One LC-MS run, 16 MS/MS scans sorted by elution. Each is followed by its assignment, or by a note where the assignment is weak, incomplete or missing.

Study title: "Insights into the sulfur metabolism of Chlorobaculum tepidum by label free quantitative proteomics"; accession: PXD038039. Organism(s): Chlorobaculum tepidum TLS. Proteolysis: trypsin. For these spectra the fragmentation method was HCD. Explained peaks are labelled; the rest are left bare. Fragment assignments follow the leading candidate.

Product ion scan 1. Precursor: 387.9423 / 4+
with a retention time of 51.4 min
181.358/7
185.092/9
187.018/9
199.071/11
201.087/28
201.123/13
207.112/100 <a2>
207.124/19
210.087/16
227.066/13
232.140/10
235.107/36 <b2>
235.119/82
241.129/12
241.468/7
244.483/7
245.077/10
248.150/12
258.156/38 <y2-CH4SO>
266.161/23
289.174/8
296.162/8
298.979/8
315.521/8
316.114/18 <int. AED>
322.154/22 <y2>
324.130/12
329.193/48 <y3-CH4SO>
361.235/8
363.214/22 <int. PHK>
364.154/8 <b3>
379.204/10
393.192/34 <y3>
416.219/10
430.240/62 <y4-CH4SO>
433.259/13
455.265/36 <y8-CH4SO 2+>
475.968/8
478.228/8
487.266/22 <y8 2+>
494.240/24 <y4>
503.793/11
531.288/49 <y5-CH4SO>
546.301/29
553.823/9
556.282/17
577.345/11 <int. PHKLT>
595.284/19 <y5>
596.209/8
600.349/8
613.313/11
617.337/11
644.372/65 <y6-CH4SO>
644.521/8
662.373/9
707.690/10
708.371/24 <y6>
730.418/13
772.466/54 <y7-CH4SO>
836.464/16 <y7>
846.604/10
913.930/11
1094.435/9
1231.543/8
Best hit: YAEDPHKLTTAM[+15.9949]R - almost certain, 99%
PTMs: oxidation on M12; Residues the ladder does not order: Y1-A2, D4-P5, M12-R13

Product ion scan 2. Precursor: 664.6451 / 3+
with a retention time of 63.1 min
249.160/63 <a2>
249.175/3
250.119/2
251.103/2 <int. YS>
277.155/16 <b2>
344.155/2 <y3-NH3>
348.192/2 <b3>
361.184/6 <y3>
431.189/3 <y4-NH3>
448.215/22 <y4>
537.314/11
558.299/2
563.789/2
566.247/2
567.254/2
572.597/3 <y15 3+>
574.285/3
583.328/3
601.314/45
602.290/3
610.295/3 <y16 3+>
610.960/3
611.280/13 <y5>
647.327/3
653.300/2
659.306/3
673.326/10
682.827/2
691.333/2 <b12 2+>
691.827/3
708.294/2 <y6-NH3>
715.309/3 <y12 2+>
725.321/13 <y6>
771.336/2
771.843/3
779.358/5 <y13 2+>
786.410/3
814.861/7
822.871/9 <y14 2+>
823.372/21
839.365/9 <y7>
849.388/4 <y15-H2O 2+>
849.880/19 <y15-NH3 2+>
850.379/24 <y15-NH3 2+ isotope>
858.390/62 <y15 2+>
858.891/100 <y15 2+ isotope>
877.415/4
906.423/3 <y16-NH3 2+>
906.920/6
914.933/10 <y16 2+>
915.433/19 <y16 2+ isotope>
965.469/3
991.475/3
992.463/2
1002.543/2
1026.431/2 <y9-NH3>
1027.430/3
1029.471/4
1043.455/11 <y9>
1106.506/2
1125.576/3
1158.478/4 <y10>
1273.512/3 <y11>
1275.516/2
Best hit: YLASKRDDGFNNYSGER - almost certain, 99%
PTMs: none; Residues the ladder does not order: G9-F10, G15-R17

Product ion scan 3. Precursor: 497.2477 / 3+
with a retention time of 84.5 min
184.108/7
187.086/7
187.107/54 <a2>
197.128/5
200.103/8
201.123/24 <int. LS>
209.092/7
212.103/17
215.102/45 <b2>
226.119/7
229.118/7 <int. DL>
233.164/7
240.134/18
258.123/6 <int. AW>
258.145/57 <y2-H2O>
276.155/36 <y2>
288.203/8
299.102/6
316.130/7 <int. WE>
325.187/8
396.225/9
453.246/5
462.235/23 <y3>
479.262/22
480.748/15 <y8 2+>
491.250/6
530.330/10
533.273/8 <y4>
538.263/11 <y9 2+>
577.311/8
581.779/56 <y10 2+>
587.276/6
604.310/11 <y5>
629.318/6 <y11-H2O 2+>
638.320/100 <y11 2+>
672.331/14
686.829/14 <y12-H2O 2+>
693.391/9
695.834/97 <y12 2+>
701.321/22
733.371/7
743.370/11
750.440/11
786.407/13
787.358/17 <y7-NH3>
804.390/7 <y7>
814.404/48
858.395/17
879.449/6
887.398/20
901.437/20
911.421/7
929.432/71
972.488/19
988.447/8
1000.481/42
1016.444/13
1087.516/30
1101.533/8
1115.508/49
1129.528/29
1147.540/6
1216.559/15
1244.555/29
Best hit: VDLSDRAEAAWEK - almost certain, 99%
PTMs: none; Residues the ladder does not order: A7-E8, E12-K13

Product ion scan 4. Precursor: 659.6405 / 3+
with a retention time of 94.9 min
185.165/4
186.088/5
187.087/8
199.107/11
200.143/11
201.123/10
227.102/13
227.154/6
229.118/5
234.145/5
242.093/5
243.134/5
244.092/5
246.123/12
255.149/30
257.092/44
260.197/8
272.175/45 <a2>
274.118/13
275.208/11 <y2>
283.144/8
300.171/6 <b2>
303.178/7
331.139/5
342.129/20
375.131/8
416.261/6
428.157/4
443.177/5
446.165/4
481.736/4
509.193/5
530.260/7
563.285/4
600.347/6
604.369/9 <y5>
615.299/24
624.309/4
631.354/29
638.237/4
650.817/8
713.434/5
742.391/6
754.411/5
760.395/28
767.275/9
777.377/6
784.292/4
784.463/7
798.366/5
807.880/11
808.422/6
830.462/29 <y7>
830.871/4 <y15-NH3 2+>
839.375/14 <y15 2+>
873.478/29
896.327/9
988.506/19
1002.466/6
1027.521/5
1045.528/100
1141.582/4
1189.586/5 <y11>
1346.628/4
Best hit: WLPEDM[+15.9949]GGNMPESEIKK - more likely than not, 80%; WLPEDMGGNM[+15.9949]PESEIKK - less likely, 5%
The fragments leave the site open.

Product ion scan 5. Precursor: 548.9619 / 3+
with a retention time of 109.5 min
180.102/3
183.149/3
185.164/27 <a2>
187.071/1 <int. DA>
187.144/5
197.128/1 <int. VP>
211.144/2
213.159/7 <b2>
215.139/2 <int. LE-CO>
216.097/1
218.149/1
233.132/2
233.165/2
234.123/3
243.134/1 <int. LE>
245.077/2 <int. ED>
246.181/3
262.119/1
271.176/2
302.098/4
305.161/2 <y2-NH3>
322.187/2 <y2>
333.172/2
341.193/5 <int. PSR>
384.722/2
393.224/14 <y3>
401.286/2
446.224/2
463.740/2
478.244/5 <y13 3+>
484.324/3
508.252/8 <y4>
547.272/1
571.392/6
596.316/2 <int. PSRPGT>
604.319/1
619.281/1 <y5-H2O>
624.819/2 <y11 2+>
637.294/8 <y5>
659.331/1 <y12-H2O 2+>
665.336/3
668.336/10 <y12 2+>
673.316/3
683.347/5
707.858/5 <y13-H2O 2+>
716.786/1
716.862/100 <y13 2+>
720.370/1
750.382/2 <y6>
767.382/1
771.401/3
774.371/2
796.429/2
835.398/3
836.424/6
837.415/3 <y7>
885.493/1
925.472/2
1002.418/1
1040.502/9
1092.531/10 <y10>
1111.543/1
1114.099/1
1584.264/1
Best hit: LVPSRPGTSLEDAFR - almost certain, 99%
PTMs: none; Residues the ladder does not order: L1-V2, P6-T8, F14-R15

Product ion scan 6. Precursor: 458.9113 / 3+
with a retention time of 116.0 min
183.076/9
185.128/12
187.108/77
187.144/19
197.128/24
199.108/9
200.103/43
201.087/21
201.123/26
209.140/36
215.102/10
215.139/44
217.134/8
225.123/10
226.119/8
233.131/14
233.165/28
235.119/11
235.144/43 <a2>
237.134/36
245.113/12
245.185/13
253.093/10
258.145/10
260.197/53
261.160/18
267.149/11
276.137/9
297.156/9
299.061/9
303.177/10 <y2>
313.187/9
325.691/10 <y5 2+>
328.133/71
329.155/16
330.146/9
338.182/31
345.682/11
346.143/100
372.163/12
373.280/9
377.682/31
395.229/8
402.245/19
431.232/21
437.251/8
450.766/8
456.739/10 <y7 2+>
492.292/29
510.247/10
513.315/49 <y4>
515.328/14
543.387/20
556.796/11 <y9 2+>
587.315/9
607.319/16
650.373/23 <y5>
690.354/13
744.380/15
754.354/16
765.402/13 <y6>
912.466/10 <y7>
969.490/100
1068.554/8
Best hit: YVSLFDHPLQR - highly likely, 90%
PTMs: none; Residues the ladder does not order: Y1-V2, S3-L4, P8-L9, Q10-R11
Apparently also in the isolation window: LAEITVHVPQHDFVAR, charge 4, m/z 458.75; its peaks: 185.128 [b2] | 492.292 [y4] | 607.319 [y5] | 744.380 [y6] | 969.490 [y8] | 1068.554 [y9]

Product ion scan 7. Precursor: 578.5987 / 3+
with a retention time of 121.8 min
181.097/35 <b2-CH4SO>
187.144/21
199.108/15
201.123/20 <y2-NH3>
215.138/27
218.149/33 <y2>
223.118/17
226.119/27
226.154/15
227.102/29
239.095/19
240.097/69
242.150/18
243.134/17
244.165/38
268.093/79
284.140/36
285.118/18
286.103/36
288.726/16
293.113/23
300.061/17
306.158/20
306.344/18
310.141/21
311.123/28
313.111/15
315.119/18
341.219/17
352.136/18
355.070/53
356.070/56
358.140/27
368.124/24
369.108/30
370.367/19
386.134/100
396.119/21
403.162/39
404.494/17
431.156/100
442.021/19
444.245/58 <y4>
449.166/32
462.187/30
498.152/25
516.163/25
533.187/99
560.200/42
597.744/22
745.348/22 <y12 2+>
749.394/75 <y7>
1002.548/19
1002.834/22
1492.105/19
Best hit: M[+15.9949]PPWFYM[+15.9949]PAHPEAK - highly likely, 90%
PTMs: oxidation on M1 and oxidation on M7; Residues the ladder does not order: M1-P2, P3-M7, P8-H10, P11-E12, A13-K14

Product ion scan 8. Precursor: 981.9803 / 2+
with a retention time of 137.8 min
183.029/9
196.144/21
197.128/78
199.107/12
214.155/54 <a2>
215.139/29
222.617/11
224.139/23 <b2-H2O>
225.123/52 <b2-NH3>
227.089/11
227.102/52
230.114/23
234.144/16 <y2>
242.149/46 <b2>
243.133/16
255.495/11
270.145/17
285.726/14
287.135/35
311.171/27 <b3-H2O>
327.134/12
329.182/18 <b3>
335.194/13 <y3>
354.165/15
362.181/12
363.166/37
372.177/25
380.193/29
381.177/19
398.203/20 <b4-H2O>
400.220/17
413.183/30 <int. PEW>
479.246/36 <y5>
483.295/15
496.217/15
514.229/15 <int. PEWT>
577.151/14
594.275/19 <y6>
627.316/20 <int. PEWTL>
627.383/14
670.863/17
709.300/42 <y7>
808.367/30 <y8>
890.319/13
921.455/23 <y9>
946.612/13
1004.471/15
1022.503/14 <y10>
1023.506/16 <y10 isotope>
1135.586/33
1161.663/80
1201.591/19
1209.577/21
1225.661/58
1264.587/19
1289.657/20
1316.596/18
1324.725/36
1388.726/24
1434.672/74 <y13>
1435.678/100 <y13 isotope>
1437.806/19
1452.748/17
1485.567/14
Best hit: QLSSLPEWTLVDDSGTSK - highly likely, 90%
PTMs: none; Residues the ladder does not order: Q1-L2, S4-L5, P6-W8, S14-G15, S17-K18

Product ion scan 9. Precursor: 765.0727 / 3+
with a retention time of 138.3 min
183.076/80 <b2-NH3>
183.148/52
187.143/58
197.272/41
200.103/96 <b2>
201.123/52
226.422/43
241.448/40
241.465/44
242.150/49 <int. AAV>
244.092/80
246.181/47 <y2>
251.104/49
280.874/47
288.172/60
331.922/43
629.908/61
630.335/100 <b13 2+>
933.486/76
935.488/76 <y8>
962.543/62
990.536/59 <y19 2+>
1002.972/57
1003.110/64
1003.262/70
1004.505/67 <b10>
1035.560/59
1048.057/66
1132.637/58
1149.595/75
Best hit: AQNGSVGRPHIAAVLQDEGFVK - highly likely, 90%
PTMs: none; Residues the ladder does not order: A1-Q2, G4-H10, I11-A13, L15-F20, V21-K22

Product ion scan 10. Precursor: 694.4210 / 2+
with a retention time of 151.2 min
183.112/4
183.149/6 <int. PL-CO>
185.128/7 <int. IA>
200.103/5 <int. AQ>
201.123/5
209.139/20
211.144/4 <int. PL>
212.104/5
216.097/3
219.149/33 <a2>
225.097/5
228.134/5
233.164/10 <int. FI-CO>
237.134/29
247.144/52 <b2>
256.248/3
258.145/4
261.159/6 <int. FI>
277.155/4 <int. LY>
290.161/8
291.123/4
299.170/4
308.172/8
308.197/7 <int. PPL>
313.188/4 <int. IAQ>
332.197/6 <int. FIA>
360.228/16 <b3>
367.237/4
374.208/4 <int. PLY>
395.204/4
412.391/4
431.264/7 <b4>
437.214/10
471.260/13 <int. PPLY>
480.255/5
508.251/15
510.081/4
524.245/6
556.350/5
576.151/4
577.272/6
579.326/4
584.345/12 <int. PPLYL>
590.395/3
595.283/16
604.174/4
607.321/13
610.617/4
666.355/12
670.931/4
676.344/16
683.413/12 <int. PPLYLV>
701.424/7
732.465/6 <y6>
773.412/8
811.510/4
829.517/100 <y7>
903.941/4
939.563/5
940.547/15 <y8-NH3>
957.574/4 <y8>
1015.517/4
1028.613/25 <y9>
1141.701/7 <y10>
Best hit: VFIAQPPLYLVK - highly likely, 90%
PTMs: none; Residues the ladder does not order: V1-F2, P7-K12

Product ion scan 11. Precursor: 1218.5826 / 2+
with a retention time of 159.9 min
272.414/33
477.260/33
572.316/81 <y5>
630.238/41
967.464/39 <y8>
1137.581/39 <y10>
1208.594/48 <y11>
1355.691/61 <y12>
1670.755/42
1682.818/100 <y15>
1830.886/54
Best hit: VFSEGSFPTEFAGIYMTPAQTR - highly likely, 90%
PTMs: none; Residues the ladder does not order: V1-F7, P8-E10, G13-I14, Y15-T17, P18-R22

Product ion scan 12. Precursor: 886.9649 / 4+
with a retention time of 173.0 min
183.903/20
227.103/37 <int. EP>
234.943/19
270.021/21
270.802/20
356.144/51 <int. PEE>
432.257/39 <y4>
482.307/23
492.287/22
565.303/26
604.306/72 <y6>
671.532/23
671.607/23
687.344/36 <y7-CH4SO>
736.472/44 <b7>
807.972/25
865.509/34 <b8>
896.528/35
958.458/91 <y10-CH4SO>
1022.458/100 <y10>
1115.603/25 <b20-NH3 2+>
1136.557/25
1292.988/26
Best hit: KANPVLLEPIM[+15.9949]KVEVITPEEYLGDVM[+15.9949]GDLSGR - about even, 60%

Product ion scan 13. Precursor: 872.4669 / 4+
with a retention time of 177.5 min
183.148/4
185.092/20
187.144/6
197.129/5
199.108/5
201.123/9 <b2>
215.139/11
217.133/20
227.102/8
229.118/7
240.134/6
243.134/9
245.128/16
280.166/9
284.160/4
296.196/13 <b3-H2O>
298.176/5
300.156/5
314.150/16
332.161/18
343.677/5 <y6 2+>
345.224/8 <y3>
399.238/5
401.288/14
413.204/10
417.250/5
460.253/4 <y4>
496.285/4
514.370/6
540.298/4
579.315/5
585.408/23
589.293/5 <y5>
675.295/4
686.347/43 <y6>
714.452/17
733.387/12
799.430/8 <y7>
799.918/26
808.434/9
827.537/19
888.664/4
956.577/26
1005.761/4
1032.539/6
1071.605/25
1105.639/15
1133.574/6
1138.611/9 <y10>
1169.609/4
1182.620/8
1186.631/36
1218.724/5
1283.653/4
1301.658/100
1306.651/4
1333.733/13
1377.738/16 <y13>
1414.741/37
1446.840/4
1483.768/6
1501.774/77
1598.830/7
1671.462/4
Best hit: VTLVEPGIVDTPFWEGLQKPAAPELLPEDVAR - highly likely, 90%
PTMs: none; Residues the ladder does not order: V1-T2, L3-K19, P20-A22, P23-L25, V30-R32

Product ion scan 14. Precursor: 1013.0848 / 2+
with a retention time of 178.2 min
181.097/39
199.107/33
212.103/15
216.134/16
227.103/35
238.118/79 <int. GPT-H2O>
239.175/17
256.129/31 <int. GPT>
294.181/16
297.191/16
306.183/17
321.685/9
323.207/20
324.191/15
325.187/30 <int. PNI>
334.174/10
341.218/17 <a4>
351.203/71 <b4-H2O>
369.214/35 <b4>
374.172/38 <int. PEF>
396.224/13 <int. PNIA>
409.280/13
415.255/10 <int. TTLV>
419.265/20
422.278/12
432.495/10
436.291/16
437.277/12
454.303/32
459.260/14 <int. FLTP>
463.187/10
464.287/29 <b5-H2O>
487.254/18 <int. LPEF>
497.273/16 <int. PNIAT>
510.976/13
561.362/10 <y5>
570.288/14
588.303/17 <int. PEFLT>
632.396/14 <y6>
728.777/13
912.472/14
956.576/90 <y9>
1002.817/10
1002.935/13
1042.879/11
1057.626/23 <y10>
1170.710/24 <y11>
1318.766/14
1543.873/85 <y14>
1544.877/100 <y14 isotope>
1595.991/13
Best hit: LGPTLPEFLTPNIATTLVK - highly likely, 90%
PTMs: none; Residues the ladder does not order: L1-T4, P6-F8, P11-I13, T15-K19

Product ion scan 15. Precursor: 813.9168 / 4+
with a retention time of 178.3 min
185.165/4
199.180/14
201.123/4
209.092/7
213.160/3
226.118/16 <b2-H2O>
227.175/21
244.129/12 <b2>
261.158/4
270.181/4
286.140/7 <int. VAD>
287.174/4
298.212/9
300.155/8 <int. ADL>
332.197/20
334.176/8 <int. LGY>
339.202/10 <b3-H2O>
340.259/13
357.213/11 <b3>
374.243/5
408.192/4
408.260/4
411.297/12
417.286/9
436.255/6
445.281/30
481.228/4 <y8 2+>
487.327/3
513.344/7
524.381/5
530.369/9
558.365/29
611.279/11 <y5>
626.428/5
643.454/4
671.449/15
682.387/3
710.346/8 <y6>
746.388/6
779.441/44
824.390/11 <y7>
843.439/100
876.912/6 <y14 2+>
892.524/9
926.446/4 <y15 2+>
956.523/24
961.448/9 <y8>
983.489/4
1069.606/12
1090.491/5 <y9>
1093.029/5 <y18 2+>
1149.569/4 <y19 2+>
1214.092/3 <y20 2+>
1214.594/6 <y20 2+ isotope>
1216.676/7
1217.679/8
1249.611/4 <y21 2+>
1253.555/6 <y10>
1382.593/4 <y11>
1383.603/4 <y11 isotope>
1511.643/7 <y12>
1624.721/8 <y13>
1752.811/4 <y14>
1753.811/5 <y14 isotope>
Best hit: DKIVADLAELGYLVKLEEYEHNVGYSER - almost certain, 99%
PTMs: none; Residues the ladder does not order: D1-K2, V4-L7, G11-L13, G24-R28
Apparently also in the isolation window: LILAFILPPAAVM[+15.9949]NK, charge 2, m/z 813.99; its peaks: 227.175 [b2] | 261.158 [y2] | 340.259 [b3] | 408.192 [y3] | 411.297 [b4] | 558.365 [b5] | 671.449 [b6] | 746.388 [y7] | 843.439 [y8] | 956.523 [y9] | 1069.606 [y10] | 1216.676 [y11]

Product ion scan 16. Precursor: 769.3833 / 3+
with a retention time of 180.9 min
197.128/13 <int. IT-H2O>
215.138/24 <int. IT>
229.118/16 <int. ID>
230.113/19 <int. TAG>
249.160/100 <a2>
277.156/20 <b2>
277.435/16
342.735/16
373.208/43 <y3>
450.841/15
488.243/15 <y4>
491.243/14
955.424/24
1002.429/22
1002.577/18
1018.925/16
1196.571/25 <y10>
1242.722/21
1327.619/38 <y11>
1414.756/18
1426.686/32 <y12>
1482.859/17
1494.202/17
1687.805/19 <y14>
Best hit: YITAGINFVMDEITHIDPEK - highly likely, 90%
PTMs: none; Residues the ladder does not order: Y1-I2, T3-I6, N7-F8, D11-I16, P18-K20